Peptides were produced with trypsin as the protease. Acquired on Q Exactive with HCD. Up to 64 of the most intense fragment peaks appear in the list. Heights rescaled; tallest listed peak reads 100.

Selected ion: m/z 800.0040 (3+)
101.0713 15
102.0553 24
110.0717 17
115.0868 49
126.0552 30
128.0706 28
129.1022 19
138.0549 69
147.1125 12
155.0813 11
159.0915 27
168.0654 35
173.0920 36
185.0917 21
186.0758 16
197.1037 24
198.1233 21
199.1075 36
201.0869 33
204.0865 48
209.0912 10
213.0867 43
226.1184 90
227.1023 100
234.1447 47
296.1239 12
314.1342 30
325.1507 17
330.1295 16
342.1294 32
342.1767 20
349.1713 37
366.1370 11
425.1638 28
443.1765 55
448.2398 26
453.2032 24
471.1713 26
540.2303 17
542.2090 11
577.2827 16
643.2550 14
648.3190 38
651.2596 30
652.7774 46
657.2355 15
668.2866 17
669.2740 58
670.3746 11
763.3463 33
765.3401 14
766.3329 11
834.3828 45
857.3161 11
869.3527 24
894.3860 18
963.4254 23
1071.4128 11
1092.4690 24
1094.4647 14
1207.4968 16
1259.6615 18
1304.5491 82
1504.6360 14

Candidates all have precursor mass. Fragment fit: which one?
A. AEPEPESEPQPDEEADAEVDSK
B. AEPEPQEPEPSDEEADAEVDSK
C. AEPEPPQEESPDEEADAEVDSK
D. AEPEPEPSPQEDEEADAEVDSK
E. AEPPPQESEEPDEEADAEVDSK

Result: A, AEPEPESEPQPDEEADAEVDSK. How many b and y ions does each candidate match? 17 for A, 12 for B, 15 for C, 12 for D and 15 for E.

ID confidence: high
What each peak is: Q immonium at 101.07; E immonium at 102.06; y1-H2O+ at 129.10; y1+ at 147.11; a2+ at 173.09; b2+ at 201.09; y2+ at 234.14; internal PES-H2O at 296.12; internal PES at 314.13; internal EEA at 330.13; internal PDE at 342.13; y3+ at 349.17; internal EPES at 443.18; y4+ at 448.24; internal PDEE at 471.17; internal PEPES at 540.23; internal PDEEA at 542.21; y5+ at 577.28; y6+ at 648.32; y12++ at 652.78; internal PDEEAD at 657.24; internal PESEPQ at 668.29; internal PEPESE at 669.27; y7+ at 763.35; y14++ at 765.34; y8+ at 834.38; b8+ at 869.35; y9+ at 963.43; y10+ at 1092.47; b10+ at 1094.46; y11+ at 1207.50; y12+ at 1304.55